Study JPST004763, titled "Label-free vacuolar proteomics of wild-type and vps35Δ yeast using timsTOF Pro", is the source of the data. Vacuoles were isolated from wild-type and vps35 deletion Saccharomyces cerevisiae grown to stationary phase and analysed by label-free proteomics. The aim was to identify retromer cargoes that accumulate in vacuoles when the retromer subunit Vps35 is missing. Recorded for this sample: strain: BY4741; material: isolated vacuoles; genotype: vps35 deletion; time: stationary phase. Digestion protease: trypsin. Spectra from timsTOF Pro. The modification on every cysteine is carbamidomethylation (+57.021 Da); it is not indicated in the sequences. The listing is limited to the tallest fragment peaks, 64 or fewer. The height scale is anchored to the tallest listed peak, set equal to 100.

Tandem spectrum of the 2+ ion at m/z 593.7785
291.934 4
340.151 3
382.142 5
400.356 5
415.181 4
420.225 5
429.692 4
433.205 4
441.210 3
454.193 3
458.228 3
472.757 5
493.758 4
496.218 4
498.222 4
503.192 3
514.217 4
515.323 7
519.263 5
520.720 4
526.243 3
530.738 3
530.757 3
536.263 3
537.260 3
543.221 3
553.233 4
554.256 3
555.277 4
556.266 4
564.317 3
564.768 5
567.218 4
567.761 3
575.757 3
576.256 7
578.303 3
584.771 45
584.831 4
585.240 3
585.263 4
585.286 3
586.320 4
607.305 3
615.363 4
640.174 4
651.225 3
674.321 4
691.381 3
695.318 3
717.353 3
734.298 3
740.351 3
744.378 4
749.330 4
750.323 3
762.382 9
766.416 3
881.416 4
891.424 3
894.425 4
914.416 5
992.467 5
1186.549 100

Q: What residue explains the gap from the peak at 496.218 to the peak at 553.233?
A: The two peaks differ by 57.015; this matches glycine (G), residue mass 57.021.

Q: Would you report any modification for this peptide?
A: No, nothing to report.

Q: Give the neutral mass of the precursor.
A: 1185.542 Da = 2 × (m/z − 1.00728).

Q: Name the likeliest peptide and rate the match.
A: GHTEAGVDLCK, 0.99

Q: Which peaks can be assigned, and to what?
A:
| m/z | ion |
|---|---|
| 420.225 | y3 |
| 496.218 | b5 |
| 520.720 | b10++ |
| 553.233 | b6 |
| 556.266 | y10-H2O++ |
| 584.771 | p-H2O++ |
| 585.263 | p-NH3++ |
| 674.321 | y6-NH3 |
| 744.378 | y7-H2O |
| 749.330 | b8-H2O |
| 762.382 | y7 |
| 891.424 | y8 |
| 992.467 | y9 |
| 1186.549 | p |

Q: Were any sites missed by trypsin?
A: None were missed.